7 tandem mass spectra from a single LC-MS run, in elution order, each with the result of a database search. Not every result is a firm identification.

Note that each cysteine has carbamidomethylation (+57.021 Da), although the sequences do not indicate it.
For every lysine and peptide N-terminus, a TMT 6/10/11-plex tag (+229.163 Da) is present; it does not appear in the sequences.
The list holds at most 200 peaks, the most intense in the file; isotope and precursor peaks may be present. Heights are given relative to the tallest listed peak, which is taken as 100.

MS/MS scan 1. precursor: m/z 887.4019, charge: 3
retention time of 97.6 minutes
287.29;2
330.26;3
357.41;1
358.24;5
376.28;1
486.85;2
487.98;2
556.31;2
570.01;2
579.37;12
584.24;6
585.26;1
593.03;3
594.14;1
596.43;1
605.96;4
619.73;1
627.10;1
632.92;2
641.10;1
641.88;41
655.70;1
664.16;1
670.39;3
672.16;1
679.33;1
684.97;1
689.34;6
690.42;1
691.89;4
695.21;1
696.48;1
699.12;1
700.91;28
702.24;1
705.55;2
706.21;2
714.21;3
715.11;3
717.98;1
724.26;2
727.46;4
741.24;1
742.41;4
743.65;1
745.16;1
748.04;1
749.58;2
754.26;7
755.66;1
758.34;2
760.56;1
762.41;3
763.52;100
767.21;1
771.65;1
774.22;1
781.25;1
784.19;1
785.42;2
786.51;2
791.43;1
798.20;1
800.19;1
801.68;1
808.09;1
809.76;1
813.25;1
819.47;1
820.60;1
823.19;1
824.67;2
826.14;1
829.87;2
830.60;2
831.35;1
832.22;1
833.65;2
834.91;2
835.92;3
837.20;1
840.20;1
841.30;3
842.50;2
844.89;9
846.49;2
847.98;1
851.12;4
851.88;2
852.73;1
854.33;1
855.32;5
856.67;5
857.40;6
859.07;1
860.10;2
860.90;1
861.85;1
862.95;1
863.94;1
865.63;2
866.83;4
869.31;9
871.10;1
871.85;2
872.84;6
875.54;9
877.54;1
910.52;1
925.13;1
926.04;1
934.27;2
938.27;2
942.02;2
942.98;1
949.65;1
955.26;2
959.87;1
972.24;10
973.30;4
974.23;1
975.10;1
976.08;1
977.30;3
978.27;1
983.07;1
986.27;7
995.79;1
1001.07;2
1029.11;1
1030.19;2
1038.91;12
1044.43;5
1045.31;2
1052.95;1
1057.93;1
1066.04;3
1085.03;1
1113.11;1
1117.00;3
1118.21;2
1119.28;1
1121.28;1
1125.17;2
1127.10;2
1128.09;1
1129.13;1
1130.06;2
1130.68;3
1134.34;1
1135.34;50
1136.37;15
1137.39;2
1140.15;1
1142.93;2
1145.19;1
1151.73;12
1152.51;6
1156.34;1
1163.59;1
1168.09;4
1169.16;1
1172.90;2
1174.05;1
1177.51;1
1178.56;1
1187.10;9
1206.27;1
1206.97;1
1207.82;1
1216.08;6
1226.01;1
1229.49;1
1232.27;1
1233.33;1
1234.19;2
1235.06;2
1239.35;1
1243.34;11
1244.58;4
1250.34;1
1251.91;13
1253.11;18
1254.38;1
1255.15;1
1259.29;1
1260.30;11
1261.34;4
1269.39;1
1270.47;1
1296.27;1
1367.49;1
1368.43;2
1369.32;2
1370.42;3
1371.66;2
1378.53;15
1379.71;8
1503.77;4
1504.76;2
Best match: unknown

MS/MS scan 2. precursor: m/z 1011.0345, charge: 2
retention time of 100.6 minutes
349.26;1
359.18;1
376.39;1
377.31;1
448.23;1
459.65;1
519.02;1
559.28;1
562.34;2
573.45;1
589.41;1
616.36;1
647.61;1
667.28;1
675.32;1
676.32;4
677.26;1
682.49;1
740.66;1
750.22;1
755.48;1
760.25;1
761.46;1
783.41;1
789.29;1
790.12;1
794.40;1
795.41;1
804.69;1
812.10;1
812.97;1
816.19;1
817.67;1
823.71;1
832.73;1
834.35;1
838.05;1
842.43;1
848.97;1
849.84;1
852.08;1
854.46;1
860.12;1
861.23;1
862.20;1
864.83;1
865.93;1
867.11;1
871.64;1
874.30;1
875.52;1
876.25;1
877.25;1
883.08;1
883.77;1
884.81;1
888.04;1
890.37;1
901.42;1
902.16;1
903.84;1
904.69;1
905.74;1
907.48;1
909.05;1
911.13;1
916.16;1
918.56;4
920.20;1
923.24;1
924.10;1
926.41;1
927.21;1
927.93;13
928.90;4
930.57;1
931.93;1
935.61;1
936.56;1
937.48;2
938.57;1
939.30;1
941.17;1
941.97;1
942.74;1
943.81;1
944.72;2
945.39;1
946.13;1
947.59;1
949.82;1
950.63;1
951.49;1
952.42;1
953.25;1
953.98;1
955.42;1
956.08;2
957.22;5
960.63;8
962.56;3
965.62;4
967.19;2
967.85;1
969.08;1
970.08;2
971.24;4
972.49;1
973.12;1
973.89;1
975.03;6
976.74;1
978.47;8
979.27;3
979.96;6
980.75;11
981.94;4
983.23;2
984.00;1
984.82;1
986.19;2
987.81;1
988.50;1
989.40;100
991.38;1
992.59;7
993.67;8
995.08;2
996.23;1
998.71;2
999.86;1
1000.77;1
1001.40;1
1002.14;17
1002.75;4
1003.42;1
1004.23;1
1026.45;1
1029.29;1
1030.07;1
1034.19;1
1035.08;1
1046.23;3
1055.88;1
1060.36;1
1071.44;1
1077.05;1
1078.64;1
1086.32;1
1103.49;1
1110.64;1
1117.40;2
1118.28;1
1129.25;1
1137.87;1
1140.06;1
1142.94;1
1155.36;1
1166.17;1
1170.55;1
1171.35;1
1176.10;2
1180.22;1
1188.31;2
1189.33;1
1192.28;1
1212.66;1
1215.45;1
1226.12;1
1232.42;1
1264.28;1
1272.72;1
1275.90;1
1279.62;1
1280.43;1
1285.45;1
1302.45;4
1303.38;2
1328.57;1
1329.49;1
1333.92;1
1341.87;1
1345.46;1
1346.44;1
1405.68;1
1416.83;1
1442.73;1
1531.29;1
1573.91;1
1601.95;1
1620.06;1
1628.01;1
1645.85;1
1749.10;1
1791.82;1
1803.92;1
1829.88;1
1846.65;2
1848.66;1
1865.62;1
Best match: FANLNEQ(deam)AARSTEAIR
Assignment confidence: very low, 20%
Next best: FANLNEQAAR(cit)STEAIR, very low, 5%; FANLN(deam)EQAARSTEAIR, very low, 5%
The site of the modification is ambiguous.
Peak identities, taking the likeliest candidate: 676.32 = y_6 | 677.26 = y_6 13C | 918.56 = b_6 | 1002.14 = parent-18^2

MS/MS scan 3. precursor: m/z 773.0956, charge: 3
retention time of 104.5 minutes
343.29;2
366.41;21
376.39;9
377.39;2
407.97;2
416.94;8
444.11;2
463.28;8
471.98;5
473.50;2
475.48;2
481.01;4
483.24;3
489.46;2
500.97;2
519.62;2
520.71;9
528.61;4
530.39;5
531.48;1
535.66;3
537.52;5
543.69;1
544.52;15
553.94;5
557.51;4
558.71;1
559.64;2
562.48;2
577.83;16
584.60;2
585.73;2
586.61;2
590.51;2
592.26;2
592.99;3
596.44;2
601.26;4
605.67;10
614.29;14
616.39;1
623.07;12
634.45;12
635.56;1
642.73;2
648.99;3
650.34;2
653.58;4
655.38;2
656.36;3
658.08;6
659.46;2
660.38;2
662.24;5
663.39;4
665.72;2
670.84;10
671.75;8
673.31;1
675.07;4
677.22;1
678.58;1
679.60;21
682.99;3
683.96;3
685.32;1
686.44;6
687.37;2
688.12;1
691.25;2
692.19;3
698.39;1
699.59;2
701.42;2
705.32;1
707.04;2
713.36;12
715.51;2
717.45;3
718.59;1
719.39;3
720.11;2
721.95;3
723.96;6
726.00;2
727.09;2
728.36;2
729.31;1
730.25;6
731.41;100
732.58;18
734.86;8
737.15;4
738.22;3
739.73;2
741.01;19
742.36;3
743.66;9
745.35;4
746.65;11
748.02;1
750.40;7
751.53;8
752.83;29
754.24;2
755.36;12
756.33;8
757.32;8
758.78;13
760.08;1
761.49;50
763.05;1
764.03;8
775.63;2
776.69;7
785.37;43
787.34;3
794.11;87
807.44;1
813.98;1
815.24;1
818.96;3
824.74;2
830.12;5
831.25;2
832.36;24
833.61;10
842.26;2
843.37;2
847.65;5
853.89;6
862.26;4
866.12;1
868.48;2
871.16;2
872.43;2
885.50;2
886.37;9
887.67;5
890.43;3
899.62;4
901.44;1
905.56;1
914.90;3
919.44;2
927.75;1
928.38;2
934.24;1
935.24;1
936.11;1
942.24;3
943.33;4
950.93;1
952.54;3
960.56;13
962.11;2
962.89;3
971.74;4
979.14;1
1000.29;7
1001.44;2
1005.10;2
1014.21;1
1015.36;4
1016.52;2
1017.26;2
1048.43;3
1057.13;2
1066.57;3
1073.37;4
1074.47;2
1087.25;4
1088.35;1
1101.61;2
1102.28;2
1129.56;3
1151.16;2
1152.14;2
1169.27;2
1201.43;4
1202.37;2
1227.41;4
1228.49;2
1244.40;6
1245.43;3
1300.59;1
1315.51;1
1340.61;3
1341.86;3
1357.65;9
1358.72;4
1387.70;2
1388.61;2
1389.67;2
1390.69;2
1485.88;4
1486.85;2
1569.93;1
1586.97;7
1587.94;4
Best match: TLLEAENSR(cit)LQTPGGGSK
Assignment confidence: fairly high, 90%
Peak identities: 366.41 = y_6^2 | 376.39 = y_1 | 377.39 = y_1 13C | 463.28 = y_2 | 557.51 = b_3 | 558.71 = b_3 13C | 614.29 = b_9-18^2 or b_9-17^2 | 623.07 = b_9^2 | 634.45 = y_5 | 635.56 = y_5 13C | 659.46 = y_11^2 | 670.84 = b_10-18^2 or b_10-17^2 | 679.60 = b_10^2 | 686.44 = b_4 | 687.37 = b_4 13C | 713.36 = y_6-18 | 731.41 = y_6 | 732.58 = y_6 13C | 743.66 = b_11^2 | 757.32 = b_5 | 785.37 = b_12-18^2 or b_12-17^2 | 794.11 = b_12^2 | 832.36 = y_7 | 833.61 = b_13-18^2 | 886.37 = b_6 | 960.56 = y_8 | 1357.65 = b_10 | 1358.72 = b_10 13C | 1485.88 = b_11 | 1486.85 = b_11 13C | 1586.97 = b_12 | 1587.94 = b_12 13C

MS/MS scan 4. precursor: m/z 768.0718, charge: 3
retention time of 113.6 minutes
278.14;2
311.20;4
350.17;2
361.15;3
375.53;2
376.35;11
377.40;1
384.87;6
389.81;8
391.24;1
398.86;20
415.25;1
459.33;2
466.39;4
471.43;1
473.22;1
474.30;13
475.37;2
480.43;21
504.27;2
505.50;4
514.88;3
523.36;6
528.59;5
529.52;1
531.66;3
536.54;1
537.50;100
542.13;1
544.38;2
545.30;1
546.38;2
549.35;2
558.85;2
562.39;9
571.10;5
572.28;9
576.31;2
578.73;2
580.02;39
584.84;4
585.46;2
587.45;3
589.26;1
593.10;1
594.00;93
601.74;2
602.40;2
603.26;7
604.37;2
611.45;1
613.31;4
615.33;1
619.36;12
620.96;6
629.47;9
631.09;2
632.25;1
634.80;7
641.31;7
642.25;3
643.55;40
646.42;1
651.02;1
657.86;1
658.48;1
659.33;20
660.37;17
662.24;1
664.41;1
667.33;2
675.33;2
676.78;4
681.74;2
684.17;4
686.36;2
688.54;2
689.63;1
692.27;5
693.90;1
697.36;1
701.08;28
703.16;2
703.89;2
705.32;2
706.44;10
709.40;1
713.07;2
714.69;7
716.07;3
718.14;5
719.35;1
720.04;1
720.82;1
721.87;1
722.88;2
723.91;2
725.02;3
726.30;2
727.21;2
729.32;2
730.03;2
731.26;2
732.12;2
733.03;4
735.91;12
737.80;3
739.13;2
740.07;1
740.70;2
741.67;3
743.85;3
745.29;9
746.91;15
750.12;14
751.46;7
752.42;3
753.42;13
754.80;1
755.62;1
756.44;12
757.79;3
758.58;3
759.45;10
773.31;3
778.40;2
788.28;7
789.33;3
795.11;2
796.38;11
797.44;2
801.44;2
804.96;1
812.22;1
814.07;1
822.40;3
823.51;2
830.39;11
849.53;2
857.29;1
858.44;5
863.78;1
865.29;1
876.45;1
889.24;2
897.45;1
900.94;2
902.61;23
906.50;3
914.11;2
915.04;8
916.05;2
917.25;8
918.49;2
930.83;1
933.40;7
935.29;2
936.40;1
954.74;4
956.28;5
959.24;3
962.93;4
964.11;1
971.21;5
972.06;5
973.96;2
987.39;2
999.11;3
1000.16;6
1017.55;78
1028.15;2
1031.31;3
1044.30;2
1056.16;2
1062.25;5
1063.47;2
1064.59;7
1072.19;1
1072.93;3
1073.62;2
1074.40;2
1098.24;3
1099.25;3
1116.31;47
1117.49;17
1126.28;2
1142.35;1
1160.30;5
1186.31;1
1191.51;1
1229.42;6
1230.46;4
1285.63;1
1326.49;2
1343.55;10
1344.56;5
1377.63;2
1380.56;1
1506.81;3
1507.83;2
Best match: GATLSHYNIVN(deam)NSNILGER
Assignment confidence: fairly high, 90%
Next best: GATLSHYNIVNN(deam)SNILGER, very low, 5%
The site of the modification is ambiguous.
Peak identities, taking the likeliest candidate: 361.15 = y_3 | 398.86 = b_6^2 | 459.33 = b_3 | 474.30 = y_4 | 475.37 = y_4 13C | 480.43 = b_7^2 | 537.50 = b_8^2 | 558.85 = y_10^2 | 572.28 = b_4 | 594.00 = b_9^2 | 643.55 = b_10^2 | 659.33 = b_5 | 701.08 = b_11^2 | 745.29 = y_13-17^2 or y_13-18^2 | 778.40 = b_6-18 | 788.28 = y_7 | 789.33 = y_7 13C | 796.38 = b_6 | 797.44 = b_6 13C | 822.40 = y_14^2 | 902.61 = y_8 | 915.04 = b_15^2 | 1017.55 = y_9 | 1073.62 = b_8 | 1116.31 = y_10 | 1117.49 = y_10 13C | 1343.55 = y_12 | 1344.56 = y_12 13C | 1506.81 = y_13 | 1507.83 = y_13 13C

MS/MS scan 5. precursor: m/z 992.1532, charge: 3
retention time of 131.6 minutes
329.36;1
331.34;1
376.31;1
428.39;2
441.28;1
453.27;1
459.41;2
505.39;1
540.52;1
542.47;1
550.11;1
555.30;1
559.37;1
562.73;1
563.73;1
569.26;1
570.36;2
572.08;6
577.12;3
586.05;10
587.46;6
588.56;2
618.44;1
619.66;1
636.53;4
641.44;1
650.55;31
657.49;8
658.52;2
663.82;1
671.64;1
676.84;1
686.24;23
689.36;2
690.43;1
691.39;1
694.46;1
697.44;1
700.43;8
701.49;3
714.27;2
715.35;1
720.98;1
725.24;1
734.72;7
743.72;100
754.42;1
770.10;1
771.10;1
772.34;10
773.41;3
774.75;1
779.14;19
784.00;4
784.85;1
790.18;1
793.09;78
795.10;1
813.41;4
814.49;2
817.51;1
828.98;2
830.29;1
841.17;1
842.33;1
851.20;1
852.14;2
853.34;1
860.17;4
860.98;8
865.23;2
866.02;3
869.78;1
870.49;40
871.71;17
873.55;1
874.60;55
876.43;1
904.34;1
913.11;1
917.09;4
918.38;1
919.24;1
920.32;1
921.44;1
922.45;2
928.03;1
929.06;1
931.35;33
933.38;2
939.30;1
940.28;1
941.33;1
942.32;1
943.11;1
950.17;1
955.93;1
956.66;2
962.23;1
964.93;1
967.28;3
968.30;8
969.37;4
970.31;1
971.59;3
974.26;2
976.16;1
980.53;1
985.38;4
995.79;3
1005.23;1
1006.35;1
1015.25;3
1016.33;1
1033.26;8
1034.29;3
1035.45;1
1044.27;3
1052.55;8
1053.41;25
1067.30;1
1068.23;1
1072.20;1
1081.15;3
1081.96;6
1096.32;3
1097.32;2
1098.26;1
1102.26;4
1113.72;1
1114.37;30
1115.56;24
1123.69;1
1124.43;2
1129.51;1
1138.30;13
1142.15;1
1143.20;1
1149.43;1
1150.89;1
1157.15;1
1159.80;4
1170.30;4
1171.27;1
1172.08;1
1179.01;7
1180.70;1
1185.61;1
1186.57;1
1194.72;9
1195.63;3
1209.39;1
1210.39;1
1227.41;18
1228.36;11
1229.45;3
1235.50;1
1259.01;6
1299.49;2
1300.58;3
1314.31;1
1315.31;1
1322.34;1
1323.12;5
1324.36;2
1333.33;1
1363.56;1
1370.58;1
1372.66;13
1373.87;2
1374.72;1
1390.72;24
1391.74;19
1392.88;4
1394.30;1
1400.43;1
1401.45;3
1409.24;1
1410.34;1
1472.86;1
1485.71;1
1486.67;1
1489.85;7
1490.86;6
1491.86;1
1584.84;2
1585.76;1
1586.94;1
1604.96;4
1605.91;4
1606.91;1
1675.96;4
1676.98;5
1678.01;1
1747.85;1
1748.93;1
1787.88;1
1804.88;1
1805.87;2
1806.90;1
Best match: VVNDDCTHEADVYIEN(deam)GIIQQVGR
Assignment confidence: fairly high, 95%
Peak identities: 586.05 = b_8^2 | 587.46 = y_5 | 588.56 = y_5 13C | 650.55 = b_9^2 | 657.49 = b_4 | 658.52 = b_4 13C | 686.24 = b_10^2 | 700.43 = y_6 | 701.49 = y_6 13C | 743.72 = b_11^2 | 772.34 = b_5 | 773.41 = b_5 13C | 784.00 = b_12-18^2 | 793.09 = b_12^2 | 813.41 = y_7 | 814.49 = y_7 13C | 870.49 = y_8 | 874.60 = b_13^2 | 931.35 = b_14^2 | 971.59 = y_17^2 | 985.38 = y_9 | 1033.26 = b_7 | 1034.29 = b_7 13C | 1053.41 = b_16^2 | 1102.26 = y_19^2 | 1114.37 = y_10 | 1115.56 = y_10 13C | 1138.30 = b_18^2 | 1159.80 = y_20^2 | 1194.72 = b_19^2 | 1227.41 = y_11 | 1228.36 = y_11 13C | 1390.72 = y_12 | 1391.74 = y_12 13C | 1489.85 = y_13 | 1490.86 = y_13 13C | 1604.96 = y_14 | 1605.91 = y_14 13C | 1675.96 = y_15 | 1676.98 = y_15 13C

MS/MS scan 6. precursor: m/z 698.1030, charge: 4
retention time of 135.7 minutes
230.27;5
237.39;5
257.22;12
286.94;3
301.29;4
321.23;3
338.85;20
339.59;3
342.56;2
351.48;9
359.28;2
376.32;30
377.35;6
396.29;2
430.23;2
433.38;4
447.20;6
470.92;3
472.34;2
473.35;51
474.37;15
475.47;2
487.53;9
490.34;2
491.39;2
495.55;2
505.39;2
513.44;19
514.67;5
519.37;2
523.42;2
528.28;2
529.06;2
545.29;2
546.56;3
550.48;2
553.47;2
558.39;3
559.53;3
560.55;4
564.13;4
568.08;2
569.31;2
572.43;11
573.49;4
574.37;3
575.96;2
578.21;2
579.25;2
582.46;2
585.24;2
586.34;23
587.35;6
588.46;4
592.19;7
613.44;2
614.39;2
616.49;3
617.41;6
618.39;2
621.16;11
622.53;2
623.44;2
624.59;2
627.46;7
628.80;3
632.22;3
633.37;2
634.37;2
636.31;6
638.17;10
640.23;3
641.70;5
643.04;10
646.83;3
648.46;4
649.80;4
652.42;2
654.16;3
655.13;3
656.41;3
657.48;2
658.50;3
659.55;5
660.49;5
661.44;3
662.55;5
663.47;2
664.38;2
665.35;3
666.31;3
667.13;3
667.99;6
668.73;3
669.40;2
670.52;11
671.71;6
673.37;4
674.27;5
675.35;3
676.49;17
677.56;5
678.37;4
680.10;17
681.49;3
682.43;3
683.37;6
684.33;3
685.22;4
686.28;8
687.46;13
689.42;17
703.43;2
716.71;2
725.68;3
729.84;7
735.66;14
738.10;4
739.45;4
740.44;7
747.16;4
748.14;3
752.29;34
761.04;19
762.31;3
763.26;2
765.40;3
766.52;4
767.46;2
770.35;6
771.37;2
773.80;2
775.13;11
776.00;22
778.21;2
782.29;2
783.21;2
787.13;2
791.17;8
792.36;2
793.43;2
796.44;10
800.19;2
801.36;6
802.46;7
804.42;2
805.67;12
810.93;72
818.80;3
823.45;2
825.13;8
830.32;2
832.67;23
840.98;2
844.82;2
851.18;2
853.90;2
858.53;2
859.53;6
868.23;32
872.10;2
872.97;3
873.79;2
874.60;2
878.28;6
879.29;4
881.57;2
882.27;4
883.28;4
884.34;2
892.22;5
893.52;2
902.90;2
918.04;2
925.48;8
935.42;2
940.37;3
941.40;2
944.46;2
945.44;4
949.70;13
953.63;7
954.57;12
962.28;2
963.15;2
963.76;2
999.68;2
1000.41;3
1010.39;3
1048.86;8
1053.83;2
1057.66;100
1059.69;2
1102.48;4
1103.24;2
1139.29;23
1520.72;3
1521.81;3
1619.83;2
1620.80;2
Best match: no confident match

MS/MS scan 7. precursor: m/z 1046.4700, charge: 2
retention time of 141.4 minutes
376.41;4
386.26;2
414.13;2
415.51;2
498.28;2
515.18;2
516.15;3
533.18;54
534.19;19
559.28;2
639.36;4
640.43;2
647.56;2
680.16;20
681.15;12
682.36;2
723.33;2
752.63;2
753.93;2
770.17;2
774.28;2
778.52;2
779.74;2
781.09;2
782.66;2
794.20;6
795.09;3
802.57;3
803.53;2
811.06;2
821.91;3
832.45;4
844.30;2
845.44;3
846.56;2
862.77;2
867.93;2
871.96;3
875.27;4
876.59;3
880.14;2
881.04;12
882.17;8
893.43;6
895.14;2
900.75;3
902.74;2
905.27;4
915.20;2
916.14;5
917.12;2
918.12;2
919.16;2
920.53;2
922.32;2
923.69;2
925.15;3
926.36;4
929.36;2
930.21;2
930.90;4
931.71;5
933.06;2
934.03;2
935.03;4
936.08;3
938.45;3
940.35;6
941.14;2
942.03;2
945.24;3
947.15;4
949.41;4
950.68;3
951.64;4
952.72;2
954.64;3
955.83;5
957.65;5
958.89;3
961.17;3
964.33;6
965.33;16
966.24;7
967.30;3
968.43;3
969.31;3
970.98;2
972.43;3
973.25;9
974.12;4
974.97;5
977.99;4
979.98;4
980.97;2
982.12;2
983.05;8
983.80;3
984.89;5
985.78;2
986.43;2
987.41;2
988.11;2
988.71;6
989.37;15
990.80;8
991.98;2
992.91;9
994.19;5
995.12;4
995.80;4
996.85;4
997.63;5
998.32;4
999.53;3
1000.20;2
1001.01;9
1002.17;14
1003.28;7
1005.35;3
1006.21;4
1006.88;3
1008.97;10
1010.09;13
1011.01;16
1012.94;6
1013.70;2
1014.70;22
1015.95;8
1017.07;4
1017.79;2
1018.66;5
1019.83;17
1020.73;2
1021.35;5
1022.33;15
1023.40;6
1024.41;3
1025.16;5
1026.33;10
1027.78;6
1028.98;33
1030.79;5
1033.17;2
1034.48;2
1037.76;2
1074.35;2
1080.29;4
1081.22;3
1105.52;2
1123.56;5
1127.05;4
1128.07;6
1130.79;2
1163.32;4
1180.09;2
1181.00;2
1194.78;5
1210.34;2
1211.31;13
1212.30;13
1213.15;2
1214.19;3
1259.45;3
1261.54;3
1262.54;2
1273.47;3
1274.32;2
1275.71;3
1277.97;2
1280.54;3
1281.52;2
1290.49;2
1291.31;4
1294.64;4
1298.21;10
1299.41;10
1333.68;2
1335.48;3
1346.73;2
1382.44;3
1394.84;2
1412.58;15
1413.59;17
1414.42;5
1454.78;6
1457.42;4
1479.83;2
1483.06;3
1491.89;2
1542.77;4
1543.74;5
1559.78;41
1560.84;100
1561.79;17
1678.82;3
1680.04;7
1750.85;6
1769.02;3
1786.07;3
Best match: IAPQYYDMSNFPQCE
Assignment confidence: high, 99%
Peak identities: 414.13 = b_2 | 533.18 = y_4 | 534.19 = y_4 13C | 639.36 = b_4 | 680.16 = y_5 | 794.20 = y_6 | 795.09 = y_6 13C | 881.04 = y_7 | 965.33 = b_6 | 966.24 = b_6 13C | 994.19 = y_8-18 | 1211.31 = b_8 | 1280.54 = b_9-18 | 1412.58 = b_10 | 1559.78 = b_11

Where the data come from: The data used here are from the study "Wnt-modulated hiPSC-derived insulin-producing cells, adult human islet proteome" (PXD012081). The sample originates from Homo sapiens. Sample conditions: run type: fraction series; material: hiPSC-derived pancreatic endocrine cells and adult pancreatic islets (mixed in TMT pool); extract: basic pH reversed-phase peptide fraction. The protease here was trypsin. Fragment spectra were generated by CID and measured on Orbitrap Fusion. Fragments were measured at unit resolution, so match them within 0.5 m/z.